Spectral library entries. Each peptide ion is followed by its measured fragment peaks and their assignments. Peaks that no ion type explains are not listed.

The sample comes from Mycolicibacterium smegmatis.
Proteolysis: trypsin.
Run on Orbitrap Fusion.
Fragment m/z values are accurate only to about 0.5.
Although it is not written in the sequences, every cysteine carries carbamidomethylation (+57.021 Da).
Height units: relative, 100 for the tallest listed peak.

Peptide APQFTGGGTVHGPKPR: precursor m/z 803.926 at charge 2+
Peak: 141.11 / 34 a2
Peak: 169.19 / 21 b2
Peak: 175.11 / 22 y1
Peak: 272.23 / 34 y2
Peak: 279.19 / 14 b3-H2O
Peak: 297.18 / 30 b3
Peak: 416.34 / 18 a4
Peak: 444.22 / 20 b4
Peak: 497.37 / 14 y4
Peak: 545.22 / 19 b5
Peak: 554.39 / 74 y5
Peak: 573.36 / 14 y12-H2O²⁺
Peak: 582.39 / 16 y12²⁺
Peak: 656.13 / 43 y13²⁺
Peak: 691.45 / 53 y6
Peak: 719.89 / 26 y14²⁺
Peak: 768.58 / 100 y15²⁺
Peak: 790.58 / 18 y7
Peak: 794.75 / 43 p-H2O²⁺
Peak: 948.53 / 20 y9
Peak: 1005.55 / 31 y10
Peak: 1062.58 / 89 y11
Peak: 1063.56 / 32 y11 isotope
Peak: 1163.65 / 79 y12
Peak: 1164.60 / 37 y12 isotope
Peak: 1310.74 / 60 y13
Peak: 1311.82 / 27 y13 isotope
Peak: 1438.70 / 15 y14
Confidence in the match: confident

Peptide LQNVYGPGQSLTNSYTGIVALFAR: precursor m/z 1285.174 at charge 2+
Peak: 136.18 / 19 imm. Y
Peak: 175.15 / 40 y1
Peak: 214.15 / 22 a2
Peak: 225.12 / 21 b2-NH3
Peak: 229.15 / 23 y2-NH3
Peak: 242.20 / 100 b2
Peak: 246.20 / 25 y2
Peak: 356.26 / 90 b3
Peak: 357.24 / 26 b3 isotope
Peak: 393.28 / 48 y3
Peak: 427.29 / 42 a4
Peak: 455.27 / 43 b4
Peak: 456.27 / 18 b4 isotope
Peak: 506.33 / 26 y4
Peak: 577.36 / 64 y5
Peak: 676.48 / 46 y6
Peak: 846.62 / 30 y8
Peak: 847.60 / 18 y8 isotope
Peak: 947.71 / 29 y9
Peak: 976.46 / 17 y19²⁺
Peak: 1110.68 / 22 y10
Peak: 1111.68 / 18 y10 isotope
Peak: 1197.68 / 23 y11
Peak: 1311.72 / 25 y12
Peak: 1412.74 / 19 y13
Confidence in the match: confident